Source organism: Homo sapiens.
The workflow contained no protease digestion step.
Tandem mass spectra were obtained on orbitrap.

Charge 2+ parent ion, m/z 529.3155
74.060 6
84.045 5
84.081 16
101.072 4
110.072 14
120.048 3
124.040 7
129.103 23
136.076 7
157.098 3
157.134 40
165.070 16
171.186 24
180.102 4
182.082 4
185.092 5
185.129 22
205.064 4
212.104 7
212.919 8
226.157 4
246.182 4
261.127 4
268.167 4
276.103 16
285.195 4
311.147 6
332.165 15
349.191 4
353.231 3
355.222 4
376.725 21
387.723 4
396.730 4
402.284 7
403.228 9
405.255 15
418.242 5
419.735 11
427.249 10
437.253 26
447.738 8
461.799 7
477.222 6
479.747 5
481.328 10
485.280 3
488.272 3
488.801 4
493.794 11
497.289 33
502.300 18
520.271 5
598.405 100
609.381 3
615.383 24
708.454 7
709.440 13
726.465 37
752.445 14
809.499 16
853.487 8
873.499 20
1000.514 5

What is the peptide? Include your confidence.
ALM[Oxidation]QPVRKV
Certainty: 99%

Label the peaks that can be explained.
84.045 -> immonium Q-17, 84.081 -> immonium K-17, 101.072 -> immonium Q, 157.134 -> a2, 185.129 -> b2, 246.182 -> y2, 268.167 -> b3-64, 332.165 -> b3, 353.231 -> PVR internal, 355.222 -> y6-17^2, 402.284 -> y3, 405.255 -> y7-64^2, 437.253 -> y7^2, 461.799 -> y8-64^2, 481.328 -> PVRK internal, 485.280 -> y8-17^2, 493.794 -> y8^2, 598.405 -> y5, 709.440 -> y6-17, 726.465 -> y6, 809.499 -> y7-64, 873.499 -> y7
Probable co-eluting peptide: GM[Oxidation]THIVREV (2+), giving 205.064 -> b2, 403.228 -> y3, 502.300 -> y4, 615.383 -> y5, 752.445 -> y6, 853.487 -> y7